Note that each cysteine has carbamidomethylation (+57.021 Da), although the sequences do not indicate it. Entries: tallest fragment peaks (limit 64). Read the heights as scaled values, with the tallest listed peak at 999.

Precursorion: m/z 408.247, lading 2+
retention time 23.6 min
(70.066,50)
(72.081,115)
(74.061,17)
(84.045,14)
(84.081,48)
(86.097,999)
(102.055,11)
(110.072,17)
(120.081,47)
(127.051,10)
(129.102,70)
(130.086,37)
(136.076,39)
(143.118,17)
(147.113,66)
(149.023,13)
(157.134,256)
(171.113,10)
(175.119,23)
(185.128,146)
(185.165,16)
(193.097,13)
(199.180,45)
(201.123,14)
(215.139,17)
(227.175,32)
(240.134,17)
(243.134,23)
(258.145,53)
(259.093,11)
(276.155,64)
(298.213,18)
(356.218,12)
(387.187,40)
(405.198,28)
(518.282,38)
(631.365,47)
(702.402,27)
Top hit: LALLEEK (low) / IALIEEK (low)
I/L variants: identical fragment masses.
Peaks accounted for for the leading candidate: 147.113 [y1+ +K], 276.155 [y2+ +E], 405.198 [y3+ +E], 518.282 [y4+ +L], 631.365 [y5+ +L], 702.402 [y6+ +A], 185.128 [b2+ +LA], 298.213 [b3+ +L], 129.102 [y1-H2O+], 130.086 [y1-NH3+], 258.145 [y2-H2O+], 387.187 [y3-H2O+], 157.134 [a2+], 199.180 [internal-LL-CO], 215.139 [internal-LE-CO], 227.175 [internal-LL], 243.134 [internal-LE], 259.093 [internal-EE], 356.218 [internal-LLE], 84.045 [E-H2O immonium], 84.081 [K-NH3 immonium], 86.097 [L/I immonium], 102.055 [E immonium]

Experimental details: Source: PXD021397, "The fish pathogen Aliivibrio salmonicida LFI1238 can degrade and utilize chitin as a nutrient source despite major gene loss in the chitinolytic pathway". The sample was obtained from Aliivibrio salmonicida LFI1238. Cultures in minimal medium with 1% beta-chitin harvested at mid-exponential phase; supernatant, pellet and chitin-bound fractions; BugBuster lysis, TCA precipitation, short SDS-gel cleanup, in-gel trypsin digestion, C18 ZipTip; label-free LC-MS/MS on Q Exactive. Sample conditions: strain: LFI1238; medium: minimal medium with 1% beta-chitin as sole carbon source; time: mid-exponential phase. Proteins were cut into peptides with trypsin. How were the spectra acquired? On Q Exactive, using HCD.